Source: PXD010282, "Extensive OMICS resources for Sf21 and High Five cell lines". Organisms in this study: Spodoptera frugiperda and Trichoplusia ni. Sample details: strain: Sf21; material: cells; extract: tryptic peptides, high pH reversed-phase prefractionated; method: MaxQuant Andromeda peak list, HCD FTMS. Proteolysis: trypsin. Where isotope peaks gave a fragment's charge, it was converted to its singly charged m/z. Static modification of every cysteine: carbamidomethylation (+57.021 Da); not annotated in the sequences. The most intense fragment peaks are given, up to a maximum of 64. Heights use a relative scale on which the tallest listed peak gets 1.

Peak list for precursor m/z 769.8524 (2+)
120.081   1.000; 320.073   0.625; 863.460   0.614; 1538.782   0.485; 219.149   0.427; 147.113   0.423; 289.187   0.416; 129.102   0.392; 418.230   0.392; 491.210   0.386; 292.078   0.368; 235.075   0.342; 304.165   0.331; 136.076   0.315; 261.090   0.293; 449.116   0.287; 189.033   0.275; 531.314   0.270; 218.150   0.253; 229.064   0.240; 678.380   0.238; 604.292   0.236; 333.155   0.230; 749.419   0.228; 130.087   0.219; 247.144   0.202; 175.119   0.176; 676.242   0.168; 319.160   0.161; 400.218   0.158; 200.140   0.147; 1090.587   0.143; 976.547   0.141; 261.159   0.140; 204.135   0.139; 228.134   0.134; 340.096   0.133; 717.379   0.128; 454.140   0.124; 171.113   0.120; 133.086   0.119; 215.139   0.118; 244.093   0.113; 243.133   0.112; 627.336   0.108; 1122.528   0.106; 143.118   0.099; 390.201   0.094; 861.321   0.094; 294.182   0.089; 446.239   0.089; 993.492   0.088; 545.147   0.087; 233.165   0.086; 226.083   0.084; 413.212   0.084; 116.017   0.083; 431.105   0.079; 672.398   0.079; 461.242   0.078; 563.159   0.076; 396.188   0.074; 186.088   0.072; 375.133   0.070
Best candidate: (fo)-CMENINAFLEAAK
How sure: 90%
Theoretical neutral mass: 1537.6905 Da
Mass error: -0.2 ppm
Explained intensity: 65%
Bonds covered: 12 of 12
Ion assignments:
120.081 imm. F
129.102 y1-H2O
130.087 y1-NH3
147.113 y1
186.088 internal NA
189.033 b1
200.140 y2-H2O
215.139 internal LE-CO
218.150 y2
226.083 internal EN-H2O
228.134 internal NI
233.165 internal FL-CO
243.133 internal LE
244.093 internal EN
261.090 internal ME
261.159 internal FL
289.187 y3
292.078 a2
320.073 b2
333.155 internal NAF
375.133 internal MEN
390.201 internal FLE
400.218 y4-H2O
413.212 internal NINA
418.230 y4
431.105 b3-H2O
446.239 internal INAF
449.116 b3
461.242 internal AFLE
531.314 y5
545.147 b4-H2O
563.159 b4
676.242 b5
678.380 y6
749.419 y7
861.321 b7
863.460 y8
976.547 y9
1090.587 y10